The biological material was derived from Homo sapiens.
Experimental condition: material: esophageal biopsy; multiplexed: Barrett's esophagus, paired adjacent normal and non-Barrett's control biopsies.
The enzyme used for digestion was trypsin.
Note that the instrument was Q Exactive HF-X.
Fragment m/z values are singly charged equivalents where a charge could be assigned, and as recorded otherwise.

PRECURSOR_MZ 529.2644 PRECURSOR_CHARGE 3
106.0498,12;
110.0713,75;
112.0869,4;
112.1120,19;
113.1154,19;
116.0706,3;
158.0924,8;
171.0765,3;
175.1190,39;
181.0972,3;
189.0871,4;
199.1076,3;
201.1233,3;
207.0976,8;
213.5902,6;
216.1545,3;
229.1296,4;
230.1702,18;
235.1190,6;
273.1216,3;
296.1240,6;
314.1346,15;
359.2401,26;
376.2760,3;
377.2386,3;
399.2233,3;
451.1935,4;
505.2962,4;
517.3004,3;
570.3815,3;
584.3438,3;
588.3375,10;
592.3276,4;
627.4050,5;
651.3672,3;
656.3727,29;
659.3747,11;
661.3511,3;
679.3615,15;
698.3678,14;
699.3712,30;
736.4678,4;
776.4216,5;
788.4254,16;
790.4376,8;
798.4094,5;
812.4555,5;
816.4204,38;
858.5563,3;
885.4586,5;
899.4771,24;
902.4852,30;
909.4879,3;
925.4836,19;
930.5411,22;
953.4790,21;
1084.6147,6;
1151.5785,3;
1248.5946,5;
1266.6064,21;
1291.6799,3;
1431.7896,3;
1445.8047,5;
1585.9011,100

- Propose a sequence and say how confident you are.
  (tmt)-FQSSHHPTDITS, probability 99%

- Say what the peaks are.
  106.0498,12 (y1);
110.0713,75 (imm(H));
112.0869,4 (none);
112.1120,19 (none);
113.1154,19 (none);
116.0706,3 (none);
158.0924,8 (none);
171.0765,3 (none);
175.1190,39 (none);
181.0972,3 (none);
189.0871,4 (y2-H2O);
199.1076,3 (none);
201.1233,3 (none);
207.0976,8 (y2);
213.5902,6 (none);
216.1545,3 (none);
229.1296,4 (none);
230.1702,18 (tag ion);
235.1190,6 (none);
273.1216,3 (none);
296.1240,6 (int. PTD-H2O);
314.1346,15 (int. PTD);
359.2401,26 (none);
376.2760,3 (none);
377.2386,3 (b1);
399.2233,3 (none);
451.1935,4 (int. HPTD);
505.2962,4 (b2);
517.3004,3 (none);
570.3815,3 (none);
584.3438,3 (none);
588.3375,10 (none);
592.3276,4 (b3);
627.4050,5 (none);
651.3672,3 (a4);
656.3727,29 (none);
659.3747,11 (none);
661.3511,3 (b4-H2O);
679.3615,15 (b4);
698.3678,14 (none);
699.3712,30 (none);
736.4678,4 (none);
776.4216,5 (none);
788.4254,16 (a5);
790.4376,8 (none);
798.4094,5 (b5-H2O);
812.4555,5 (none);
816.4204,38 (b5);
858.5563,3 (none);
885.4586,5 (none);
899.4771,24 (none);
902.4852,30 (none);
909.4879,3 (none);
925.4836,19 (a6);
930.5411,22 (none);
953.4790,21 (b6);
1084.6147,6 (none);
1151.5785,3 (b8);
1248.5946,5 (b9-H2O);
1266.6064,21 (b9);
1291.6799,3 (none);
1431.7896,3 (none);
1445.8047,5 (none);
1585.9011,100 (none)

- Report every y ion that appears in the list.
  y1 and y2.

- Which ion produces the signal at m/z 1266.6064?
  The ion observed at m/z 1266.6064 is b9. It represents the first 9 residues (FQSSHHPTD), charge 1+.